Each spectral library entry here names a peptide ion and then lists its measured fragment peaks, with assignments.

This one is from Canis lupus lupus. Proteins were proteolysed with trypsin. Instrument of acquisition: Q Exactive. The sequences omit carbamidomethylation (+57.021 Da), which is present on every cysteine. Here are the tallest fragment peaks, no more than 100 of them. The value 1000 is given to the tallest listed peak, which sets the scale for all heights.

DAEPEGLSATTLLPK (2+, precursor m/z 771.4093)
[
110.071(61)
120.080(142)
127.086(43)
129.102(156) "y1-H2O"
130.086(57) "y1-NH3"
133.043(45)
136.075(148)
136.301(41)
141.066(34)
143.117(79) "int. GL-CO"
147.112(195) "y1"
159.076(457) "a2"
159.091(99)
160.910(51)
170.408(29)
171.112(67) "int. GL"
173.128(32)
175.118(121)
181.095(38)
183.148(43)
186.087(67)
187.071(619) "b2"
187.087(44)
187.107(43)
187.144(45)
199.107(256) "int. EP-CO"
201.086(41) "int. AE"
204.133(44)
209.091(47) "int. EP-H2O"
213.159(38)
216.098(144)
224.864(44)
226.119(48)
226.154(93) "y2-H2O"
227.102(399) "int. EP"
227.175(62) "int. LL"
243.108(57)
244.165(758) "y2"
267.111(49)
269.124(67)
284.123(261) "int. PEG"
287.132(33)
316.113(153) "b3"
319.160(46)
349.149(47)
354.236(47)
356.144(34) "int. EPE"
357.248(123) "y3"
363.165(113)
369.211(180)
371.172(73)
395.155(66) "b4-H2O"
397.205(137) "int. PEGL"
407.203(36)
413.166(35) "b4"
456.244(80)
470.330(41) "y4"
474.253(69)
484.242(56)
498.289(38)
512.227(53)
535.297(104)
537.261(36)
569.332(49)
587.334(77)
604.847(61) "y12-H2O++"
613.751(43)
613.852(1000) "y12++"
616.359(41)
622.312(33)
626.349(67)
641.752(95)
652.278(42)
672.425(104) "y6"
728.393(54)
739.352(66)
743.460(132) "y7"
757.365(63)
762.353(42)
797.387(45)
812.469(56)
830.494(529) "y8"
834.432(56)
852.443(147)
870.460(136)
881.932(42)
943.573(71) "y9"
965.518(82)
983.530(127)
1000.599(420) "y10"
1010.508(53)
1011.504(98)
1098.592(40)
1122.047(36)
1129.643(178) "y11"
1130.608(50)
1226.693(516) "y12"
1236.583(47)
1237.597(56)
1286.610(44)
]
Conf.: confident